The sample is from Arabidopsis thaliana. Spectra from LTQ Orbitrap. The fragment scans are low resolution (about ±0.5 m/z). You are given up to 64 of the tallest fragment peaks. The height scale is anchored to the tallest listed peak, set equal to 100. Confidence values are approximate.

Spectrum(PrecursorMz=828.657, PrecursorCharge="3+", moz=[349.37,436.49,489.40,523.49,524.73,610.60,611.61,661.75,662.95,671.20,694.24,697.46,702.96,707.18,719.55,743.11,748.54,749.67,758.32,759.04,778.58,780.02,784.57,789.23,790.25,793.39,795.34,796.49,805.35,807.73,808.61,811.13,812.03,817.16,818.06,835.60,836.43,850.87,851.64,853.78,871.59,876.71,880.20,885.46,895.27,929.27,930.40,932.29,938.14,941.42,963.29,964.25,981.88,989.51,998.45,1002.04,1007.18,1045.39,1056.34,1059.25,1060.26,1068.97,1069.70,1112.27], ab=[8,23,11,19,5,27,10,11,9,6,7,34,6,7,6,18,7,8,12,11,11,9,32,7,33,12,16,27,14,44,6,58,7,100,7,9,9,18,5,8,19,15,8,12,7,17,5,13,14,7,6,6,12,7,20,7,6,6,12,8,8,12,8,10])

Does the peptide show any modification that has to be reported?
Yes, namely oxidation on M3 and phosphorylation on S8.

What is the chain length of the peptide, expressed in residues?
The peptide has 22 residues.

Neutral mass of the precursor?
By the relation M = (m/z − 1.00728) × 3, M is 2482.949 Da.

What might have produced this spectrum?
IIM[Oxidation]DPEKS[Phospho]EDDDESSSSSSSSR
Chance of being right: 85%
Other possibilities: IIM[Oxidation]DPEKSEDDDES[Phospho]SSSSSSSR, 15%

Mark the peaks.
mz,ion
349.37,y3
436.49,y4
523.49,y5
610.60,y6
697.46,y7
784.57,y8
871.59,y9
998.45,y18++
1056.34,y19++
489.40,b4
743.11,b12++
807.73,b13++
850.87,b14++
938.14,b16++
1112.27,b20++
876.71,y16-H2O++
1007.18,y19-H3PO4++
694.24,b12-H3PO4++
929.27,b16-H2O++
885.46,y16++ or b15-H2O++
796.49,parent-H3PO4+++
611.61,y6 M+1

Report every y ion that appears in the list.
y3, y4, y5, y6, y7, y8, y9, y18 and y19.